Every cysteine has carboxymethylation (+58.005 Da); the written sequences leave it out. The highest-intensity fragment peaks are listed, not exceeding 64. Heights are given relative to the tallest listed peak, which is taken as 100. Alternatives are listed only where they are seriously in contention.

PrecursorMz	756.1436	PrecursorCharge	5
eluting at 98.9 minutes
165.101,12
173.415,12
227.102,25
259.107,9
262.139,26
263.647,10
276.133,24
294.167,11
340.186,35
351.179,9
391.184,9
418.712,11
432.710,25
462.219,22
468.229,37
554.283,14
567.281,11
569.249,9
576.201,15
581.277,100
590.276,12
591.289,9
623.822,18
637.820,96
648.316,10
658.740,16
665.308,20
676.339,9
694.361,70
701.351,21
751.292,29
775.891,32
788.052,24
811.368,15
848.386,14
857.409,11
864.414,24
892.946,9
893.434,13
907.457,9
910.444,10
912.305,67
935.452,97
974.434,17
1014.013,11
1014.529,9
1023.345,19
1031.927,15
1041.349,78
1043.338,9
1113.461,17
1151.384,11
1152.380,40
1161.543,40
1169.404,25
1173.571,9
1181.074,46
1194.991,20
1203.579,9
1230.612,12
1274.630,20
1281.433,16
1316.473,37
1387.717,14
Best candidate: RHPYFYAPELLYYANKYNGVFQECCQAEDK via the M+1 peak - 99%
Matched intensity: 81%
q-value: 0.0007
Protein: Albumin (ALB, P02769)
Location: 168-197
Species: Bos taurus
Measured neutral mass: 3775.682 Da (M+1 peak)
Stretches of unproven order: R1-H2, P3-Y4, P8-E9, N15-K16, Y17-G19, D29-K30
Annotated peaks:
262.139,y2
391.184,y3
462.219,y4
590.276,y5
751.292,y6
912.305,y7
1041.349,y8
1169.404,y9
1316.473,y10
658.740,y10^2
1031.927,y17^2
1113.461,y18^2
1194.991,y19^2
294.167,b2
554.283,b4
701.351,b5
351.179,b5^2
864.414,b6
432.710,b6^2
935.452,b7
468.229,b7^2
1161.543,b9
581.277,b9^2
1274.630,b10
637.820,b10^2
1387.717,b11
694.361,b11^2
775.891,b12^2
892.946,b14^2
1014.013,b16^2
676.339,b16^3
1181.074,b19^2
1230.612,b20^2
1023.345,y8-H2O
1152.380,y9-NH3
576.201,y9-H2O^2
907.457,a7
227.102,int(PE)
276.133,int(FQ)
340.186,int(PEL)

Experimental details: Sample source (organism): Homo sapiens. Sample details: strain: adipose-derived mesenchymal stromal cells; material: conditioned medium; treatment: none (resting); extract: proteins retained on 3 kDa filter. Digested with trypsin. The mass spectrometer was Orbitrap Fusion.